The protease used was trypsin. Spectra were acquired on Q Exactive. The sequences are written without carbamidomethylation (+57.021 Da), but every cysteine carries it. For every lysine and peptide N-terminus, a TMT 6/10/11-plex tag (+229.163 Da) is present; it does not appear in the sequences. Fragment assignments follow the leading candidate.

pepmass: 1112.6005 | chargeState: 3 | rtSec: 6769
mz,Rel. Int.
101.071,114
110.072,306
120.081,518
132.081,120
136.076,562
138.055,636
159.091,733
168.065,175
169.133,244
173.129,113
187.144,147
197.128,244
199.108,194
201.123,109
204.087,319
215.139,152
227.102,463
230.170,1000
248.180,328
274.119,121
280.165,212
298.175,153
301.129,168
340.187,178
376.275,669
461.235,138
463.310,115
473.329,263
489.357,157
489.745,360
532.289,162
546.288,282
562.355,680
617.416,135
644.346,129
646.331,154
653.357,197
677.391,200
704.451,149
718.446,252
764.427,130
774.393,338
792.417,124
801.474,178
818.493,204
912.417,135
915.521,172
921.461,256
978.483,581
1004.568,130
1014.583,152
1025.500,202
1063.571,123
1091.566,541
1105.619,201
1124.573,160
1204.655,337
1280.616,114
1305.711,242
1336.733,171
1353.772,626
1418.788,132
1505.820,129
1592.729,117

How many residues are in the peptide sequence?
It contains 25 residues.

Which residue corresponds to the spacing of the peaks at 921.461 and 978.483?
The observed gap, 57.022, agrees with the residue mass of glycine (G), 57.021.

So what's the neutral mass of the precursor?
Subtract 1.00728 from the m/z and multiply the result by 3: 3334.780 Da.

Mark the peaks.
376.28 y1, 562.36 y2, 718.45 y4, 532.29 b3, 646.33 b4, 774.39 b5, 921.46 b6, 978.48 b7, 1091.57 b8, 1204.66 b9, 1305.71 b10, 1418.79 b11, 1505.82 b12, 915.52 y6-CH4SO, 1353.77 y10-CH4SO, 1336.73 y21-H2O++, 1063.57 a8, 340.19 int IPE, 101.07 imm Q, 120.08 imm F, 159.09 imm W, 230.17 whole tag

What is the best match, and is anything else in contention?
  SSQNQFGILTLSWNIPELVNM(+15.99)GVWK - 0.98

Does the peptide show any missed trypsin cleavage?
Count: 0.

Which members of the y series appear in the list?
y1, y2 and y4.